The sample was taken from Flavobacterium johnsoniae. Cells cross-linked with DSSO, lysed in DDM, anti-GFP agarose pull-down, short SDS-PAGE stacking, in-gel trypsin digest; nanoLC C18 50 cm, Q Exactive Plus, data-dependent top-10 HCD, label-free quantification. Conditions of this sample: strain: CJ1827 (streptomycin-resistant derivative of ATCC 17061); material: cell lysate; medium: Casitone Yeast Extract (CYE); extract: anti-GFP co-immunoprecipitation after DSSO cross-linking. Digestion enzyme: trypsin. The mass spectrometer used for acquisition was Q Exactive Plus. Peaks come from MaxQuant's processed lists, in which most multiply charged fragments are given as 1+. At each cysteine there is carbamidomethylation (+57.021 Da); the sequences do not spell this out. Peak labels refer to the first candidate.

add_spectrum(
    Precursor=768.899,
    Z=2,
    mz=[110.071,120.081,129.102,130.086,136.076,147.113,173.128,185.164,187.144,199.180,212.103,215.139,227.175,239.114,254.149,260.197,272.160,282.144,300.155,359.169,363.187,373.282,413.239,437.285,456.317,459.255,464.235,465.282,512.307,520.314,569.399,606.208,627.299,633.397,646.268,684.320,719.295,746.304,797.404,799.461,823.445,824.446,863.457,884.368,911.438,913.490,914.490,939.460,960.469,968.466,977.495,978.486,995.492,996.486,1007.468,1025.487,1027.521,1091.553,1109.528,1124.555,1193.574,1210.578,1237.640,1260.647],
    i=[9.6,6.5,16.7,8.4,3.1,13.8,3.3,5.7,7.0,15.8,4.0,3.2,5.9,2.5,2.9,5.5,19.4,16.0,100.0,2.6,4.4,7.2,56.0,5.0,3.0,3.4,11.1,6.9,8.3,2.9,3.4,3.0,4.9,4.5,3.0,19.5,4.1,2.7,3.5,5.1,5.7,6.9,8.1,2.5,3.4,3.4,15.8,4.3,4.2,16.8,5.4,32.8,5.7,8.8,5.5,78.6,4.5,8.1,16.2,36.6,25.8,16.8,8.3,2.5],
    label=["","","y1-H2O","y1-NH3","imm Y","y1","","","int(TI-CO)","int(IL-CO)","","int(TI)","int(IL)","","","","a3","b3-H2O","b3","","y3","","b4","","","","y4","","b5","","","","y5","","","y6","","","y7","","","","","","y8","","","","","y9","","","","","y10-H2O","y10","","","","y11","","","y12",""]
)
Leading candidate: (fo)-GTILVGGNIGYTSEK (0.80); else GT(fo)ILVGGNIGYTSEK (0.05)
The doubt is over which residue is modified.